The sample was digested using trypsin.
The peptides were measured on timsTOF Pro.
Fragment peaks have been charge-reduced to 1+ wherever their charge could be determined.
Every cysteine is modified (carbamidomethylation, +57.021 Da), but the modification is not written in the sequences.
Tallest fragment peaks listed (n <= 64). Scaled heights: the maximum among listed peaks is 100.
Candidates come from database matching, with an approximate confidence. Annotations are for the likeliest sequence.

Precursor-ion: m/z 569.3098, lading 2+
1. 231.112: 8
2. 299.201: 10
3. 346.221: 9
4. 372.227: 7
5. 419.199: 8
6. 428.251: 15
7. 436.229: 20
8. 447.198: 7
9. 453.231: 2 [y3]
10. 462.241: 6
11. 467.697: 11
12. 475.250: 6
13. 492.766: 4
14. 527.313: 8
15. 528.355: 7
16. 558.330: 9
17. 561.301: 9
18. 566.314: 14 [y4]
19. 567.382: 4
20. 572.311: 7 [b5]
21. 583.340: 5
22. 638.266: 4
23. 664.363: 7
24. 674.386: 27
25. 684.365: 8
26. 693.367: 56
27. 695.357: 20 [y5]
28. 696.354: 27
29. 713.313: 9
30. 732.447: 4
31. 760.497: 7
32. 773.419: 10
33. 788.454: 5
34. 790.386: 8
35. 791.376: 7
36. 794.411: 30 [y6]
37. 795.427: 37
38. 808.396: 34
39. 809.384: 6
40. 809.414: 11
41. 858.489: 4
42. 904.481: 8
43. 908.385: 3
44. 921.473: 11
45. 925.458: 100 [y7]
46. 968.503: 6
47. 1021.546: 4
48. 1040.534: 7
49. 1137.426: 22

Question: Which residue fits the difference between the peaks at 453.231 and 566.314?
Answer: The interval measures 113.083 and matches leucine or isoleucine (L/I), residue mass 113.084.

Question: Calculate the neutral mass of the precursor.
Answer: The m/z less the proton mass (1.00728), all multiplied by 2, is 1136.605 Da.

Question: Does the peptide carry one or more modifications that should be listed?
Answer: None.

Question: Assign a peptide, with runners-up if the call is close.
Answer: VLMVELFMR
Confidence: secure

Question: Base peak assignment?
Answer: The ion at m/z 925.458 is y7, corresponding to the last 7 residues (MVELFMR), charge 1+.